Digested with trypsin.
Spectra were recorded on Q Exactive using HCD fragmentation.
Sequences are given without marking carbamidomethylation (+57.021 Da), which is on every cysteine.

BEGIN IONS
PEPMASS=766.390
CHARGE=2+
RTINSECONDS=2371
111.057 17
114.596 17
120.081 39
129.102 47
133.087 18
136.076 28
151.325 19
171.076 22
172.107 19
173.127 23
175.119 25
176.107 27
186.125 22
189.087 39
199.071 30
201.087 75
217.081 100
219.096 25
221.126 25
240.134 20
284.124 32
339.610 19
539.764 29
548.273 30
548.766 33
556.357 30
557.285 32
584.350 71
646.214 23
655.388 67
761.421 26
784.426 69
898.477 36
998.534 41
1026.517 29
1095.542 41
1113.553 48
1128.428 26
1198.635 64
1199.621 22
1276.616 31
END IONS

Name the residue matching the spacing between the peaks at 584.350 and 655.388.
gap=71.038; residue=alanine (A); residue mass=71.037

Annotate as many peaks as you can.
219.10: y2 +EA
1276.62: y13
584.35: b6
655.39: b7 +A
784.43: b8 +E
898.48: b9 +N
1026.52: b10 +Q
1113.55: b11 +S
557.29: b11++
201.09: y2-H2O
1095.54: b11-H2O
548.27: b11-H2O++
548.77: b11-NH3++
556.36: a6
998.53: a10
189.09: internal-SE-CO
199.07: internal-SE-H2O
217.08: internal-SE

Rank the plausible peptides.
1. RVSAGLAENQSLSEA (prob. 0.99)

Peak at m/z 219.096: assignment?
The ion y2 accounts for m/z 219.096: the last 2 residues (EA), charge 1+.

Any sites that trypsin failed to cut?
Yes, 1: after R1.

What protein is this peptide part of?
Photosystem II CP47 reaction center protein (psbB, P56777), residues 287 to 301.

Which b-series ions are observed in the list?
b6, b7, b8, b9, b10 and b11.